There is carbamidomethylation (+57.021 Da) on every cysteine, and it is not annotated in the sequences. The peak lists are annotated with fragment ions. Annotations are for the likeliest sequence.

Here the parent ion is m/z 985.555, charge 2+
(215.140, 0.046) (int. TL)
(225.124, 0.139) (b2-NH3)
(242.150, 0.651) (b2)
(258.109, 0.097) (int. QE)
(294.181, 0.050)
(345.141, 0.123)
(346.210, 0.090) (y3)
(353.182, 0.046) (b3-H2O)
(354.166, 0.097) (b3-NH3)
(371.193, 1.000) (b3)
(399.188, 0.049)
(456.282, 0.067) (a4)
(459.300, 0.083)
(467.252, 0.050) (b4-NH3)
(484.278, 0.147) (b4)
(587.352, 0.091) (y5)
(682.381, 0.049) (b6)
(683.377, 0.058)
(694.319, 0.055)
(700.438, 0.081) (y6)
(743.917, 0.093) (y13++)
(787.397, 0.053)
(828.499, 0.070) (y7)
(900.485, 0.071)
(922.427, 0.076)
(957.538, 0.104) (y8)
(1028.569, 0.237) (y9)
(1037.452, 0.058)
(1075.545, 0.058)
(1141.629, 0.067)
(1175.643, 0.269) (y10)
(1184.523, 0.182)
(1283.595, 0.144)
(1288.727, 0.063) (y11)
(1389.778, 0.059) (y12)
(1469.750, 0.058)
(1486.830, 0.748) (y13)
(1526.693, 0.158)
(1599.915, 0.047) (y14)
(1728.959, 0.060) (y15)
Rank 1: LQELPTLFAEQLQLAQK
Estimated probability: 99%
Molecular formula: C90H148N22O27
Intensity explained: 77%
Cleavages seen: 12 of 16
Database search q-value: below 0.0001
From protein: Chaperone SurA (surA, Q7N8V5)
Location: 236-252
Measured neutral mass: 1969.095 Da

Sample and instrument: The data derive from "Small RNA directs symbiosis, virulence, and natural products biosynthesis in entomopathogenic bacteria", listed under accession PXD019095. Sample organism: Photorhabdus laumondii. The sample was digested using trypsin. Note that the instrument was Q Exactive.